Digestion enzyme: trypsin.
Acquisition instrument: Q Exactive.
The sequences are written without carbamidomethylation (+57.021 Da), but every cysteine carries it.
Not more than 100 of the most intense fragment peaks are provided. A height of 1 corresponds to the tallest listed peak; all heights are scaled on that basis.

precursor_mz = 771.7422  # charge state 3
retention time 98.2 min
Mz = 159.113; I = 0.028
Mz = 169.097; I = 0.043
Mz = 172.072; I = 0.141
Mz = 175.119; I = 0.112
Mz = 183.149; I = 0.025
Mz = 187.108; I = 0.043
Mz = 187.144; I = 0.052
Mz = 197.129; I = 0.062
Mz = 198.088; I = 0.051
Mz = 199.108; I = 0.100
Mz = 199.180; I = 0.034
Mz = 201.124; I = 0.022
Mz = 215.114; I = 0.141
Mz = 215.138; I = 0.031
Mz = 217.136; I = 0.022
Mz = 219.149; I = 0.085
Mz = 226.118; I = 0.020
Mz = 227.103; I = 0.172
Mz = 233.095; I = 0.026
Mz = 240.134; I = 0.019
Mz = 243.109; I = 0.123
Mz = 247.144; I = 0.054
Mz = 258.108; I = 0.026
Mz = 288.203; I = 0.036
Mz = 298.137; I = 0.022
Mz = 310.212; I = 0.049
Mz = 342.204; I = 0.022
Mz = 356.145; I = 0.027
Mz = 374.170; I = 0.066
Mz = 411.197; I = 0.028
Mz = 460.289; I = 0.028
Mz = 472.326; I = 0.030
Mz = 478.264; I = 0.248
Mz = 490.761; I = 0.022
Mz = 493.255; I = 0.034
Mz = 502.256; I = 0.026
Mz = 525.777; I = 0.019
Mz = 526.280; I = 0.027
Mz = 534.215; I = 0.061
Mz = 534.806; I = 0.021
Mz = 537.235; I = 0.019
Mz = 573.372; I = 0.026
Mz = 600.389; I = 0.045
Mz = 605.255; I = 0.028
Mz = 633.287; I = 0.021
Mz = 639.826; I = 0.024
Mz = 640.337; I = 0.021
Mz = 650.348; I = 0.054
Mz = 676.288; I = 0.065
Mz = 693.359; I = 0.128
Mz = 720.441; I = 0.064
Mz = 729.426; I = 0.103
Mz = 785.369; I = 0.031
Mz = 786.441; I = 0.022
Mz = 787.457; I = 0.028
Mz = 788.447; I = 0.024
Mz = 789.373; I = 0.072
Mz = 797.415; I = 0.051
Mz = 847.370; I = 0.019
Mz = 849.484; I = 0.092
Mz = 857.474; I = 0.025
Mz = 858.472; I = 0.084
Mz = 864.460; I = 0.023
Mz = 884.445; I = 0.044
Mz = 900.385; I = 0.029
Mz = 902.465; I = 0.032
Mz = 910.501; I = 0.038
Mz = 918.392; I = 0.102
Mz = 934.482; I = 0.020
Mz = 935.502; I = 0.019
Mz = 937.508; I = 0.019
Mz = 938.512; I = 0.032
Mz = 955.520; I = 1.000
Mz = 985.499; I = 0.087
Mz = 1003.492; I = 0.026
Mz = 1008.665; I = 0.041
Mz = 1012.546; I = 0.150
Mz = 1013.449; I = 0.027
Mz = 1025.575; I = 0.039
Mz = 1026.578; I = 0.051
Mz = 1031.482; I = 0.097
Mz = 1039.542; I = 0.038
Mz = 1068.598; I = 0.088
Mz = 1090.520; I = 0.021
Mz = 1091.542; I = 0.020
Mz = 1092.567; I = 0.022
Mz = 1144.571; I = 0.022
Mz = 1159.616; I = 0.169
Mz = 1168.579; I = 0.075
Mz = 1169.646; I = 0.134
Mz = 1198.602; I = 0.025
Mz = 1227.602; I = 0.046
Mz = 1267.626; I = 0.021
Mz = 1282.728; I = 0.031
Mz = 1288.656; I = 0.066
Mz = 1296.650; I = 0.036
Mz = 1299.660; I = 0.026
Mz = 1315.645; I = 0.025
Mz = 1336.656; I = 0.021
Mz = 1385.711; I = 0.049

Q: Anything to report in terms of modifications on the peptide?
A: No, there is none to report.

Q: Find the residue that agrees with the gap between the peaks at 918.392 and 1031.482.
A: It works out to 113.090, which fits leucine or isoleucine (L/I) (residue mass 113.084).

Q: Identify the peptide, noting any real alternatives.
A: GGGAPASYDAALLTLPEEQALLR (prob. 99%)

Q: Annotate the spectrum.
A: 955.520 = y8 | 478.264 = y8++ | 227.103 = int. PE | 172.072 = b3 | 215.114 = a4 | 1169.646 = y10 | 243.109 = b4 | 175.119 = y1 | 729.426 = y6 | 918.392 = b11 | 199.108 = int. PE-CO | 1031.482 = b12 | 1068.598 = y9 | 858.472 = y7 | 197.129 = int. LT-H2O | 187.144 = int. LT-CO | 1227.602 = b14-H2O | 600.389 = y5 | 169.097 = int. AP | 288.203 = y2 | 938.512 = y8-NH3 | 215.138 = int. LT | 1282.728 = y11 | 472.326 = y4 | 900.385 = b11-H2O | 411.197 = b6 | 605.255 = int. PASYDA | 1013.449 = b12-H2O | 356.145 = int. PEE | 258.108 = int. EQ | 1144.571 = b13 | 534.806 = y9++ | 226.118 = int. GAP | 847.370 = b10 | 240.134 = int. APA | 937.508 = y8-H2O

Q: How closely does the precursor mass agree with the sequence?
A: The calculated m/z is 771.7410, so the error is +1.5 ppm.

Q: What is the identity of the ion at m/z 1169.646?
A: The signal at m/z 1169.646 corresponds to y10, namely the last 10 residues (TLPEEQALLR), charge 1+.